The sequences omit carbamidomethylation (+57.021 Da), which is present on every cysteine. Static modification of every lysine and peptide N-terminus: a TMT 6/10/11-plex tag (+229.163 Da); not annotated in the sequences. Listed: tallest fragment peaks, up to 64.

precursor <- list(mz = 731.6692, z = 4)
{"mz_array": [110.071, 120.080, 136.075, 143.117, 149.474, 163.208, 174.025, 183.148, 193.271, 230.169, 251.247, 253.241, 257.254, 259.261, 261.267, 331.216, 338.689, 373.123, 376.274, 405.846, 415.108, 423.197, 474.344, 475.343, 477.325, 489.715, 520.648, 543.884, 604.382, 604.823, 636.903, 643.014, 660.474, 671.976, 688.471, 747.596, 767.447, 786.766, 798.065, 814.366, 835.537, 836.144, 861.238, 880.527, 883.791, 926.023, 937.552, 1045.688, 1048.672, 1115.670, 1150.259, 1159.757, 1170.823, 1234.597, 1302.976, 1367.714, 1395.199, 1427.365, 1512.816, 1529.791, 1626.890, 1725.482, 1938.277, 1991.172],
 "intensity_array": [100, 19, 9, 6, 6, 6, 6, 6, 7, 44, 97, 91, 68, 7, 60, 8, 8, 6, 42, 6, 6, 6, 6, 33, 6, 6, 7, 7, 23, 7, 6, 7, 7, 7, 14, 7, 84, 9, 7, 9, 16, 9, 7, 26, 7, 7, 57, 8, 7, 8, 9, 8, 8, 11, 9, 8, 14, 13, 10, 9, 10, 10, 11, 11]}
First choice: TKFPLLNFSDIDHGLYEVK (high)
Modified residues: only the fixed ones
Monoisotopic mass: 2922.6464 Da
Error: +0.5 ppm
Matched intensity: 43%
Cleavages seen: 11 of 18
Annotation:
| m/z | ion |
|---|---|
| 110.071 | immonium H |
| 767.447 | y4 |
| 937.552 | y6 |
| 230.169 | cleaved tag |
| 376.274 | y1 |
| 475.343 | y2 |
| 880.527 | y5 |
| 604.382 | y3 |
| 120.080 | immonium F |
| 835.537 | b3 |
| 688.471 | b2 |
| 136.075 | immonium Y |
| 331.216 | b1 |
| 1045.688 | b5 |
| 660.474 | a2 |
| 423.197 | IDHG internal |
| 636.903 | b7++ |

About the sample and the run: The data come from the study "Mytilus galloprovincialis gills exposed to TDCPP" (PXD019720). This sample is of Mytilus galloprovincialis origin. Sample conditions: run type: fraction series; material: gills; mixed conditions: control, solvent control (acetone) and TDCPP 10 µg/L at 7 and 28 days; extract: high pH reversed-phase peptide fraction; fraction: fraction 7. Digestion protease: trypsin. The instrument used was LTQ Orbitrap Elite.